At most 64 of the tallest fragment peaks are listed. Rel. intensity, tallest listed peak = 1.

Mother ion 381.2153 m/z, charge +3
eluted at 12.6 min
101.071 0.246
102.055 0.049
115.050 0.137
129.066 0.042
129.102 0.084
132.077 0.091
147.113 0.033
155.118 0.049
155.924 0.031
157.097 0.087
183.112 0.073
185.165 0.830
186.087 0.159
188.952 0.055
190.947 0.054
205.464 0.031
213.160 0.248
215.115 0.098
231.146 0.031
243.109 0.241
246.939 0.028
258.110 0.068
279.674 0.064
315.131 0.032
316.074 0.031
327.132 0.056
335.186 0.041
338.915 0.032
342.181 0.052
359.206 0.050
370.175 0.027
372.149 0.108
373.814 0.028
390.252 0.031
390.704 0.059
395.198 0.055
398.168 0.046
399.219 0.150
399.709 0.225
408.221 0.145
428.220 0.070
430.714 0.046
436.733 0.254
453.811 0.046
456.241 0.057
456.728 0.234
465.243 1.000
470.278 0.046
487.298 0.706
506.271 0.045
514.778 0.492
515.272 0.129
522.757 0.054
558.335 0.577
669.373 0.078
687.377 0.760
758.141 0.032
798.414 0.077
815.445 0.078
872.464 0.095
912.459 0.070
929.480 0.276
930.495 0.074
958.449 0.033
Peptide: IVGGQEAPRSK (prob. 0.99)
Mods: none
Chemical formula: C48H84N16O16
Theoretical neutral mass: 1140.6251 Da
Intensity explained: 84%
Residues whose order the peaks leave open: P8-S10
Assignments: 147.113 = y1, 487.298 = y4, 558.335 = y5, 279.674 = y5 2+, 687.377 = y6, 815.445 = y7, 408.221 = y7 2+, 872.464 = y8, 436.733 = y8 2+, 929.480 = y9, 465.243 = y9 2+, 514.778 = y10 2+, 213.160 = b2, 129.102 = y1-H2O, 470.278 = y4-NH3, 669.373 = y6-H2O, 335.186 = y6-H2O 2+, 798.414 = y7-NH3, 399.219 = y7-H2O 2+, 399.709 = y7-NH3 2+, 428.220 = y8-NH3 2+, 912.459 = y9-NH3, 456.241 = y9-H2O 2+, 456.728 = y9-NH3 2+, 506.271 = y10-NH3 2+, 185.165 = a2, 115.050 = internal GG, 157.097 = internal VG, 186.087 = internal GQ, 243.109 = internal GGQ, 258.110 = internal QE, 315.131 = internal GQE, 372.149 = internal GGQE, 101.071 = Q immonium, 102.055 = E immonium

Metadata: Origin (species): Homo sapiens. Fragmentation was done with HCD.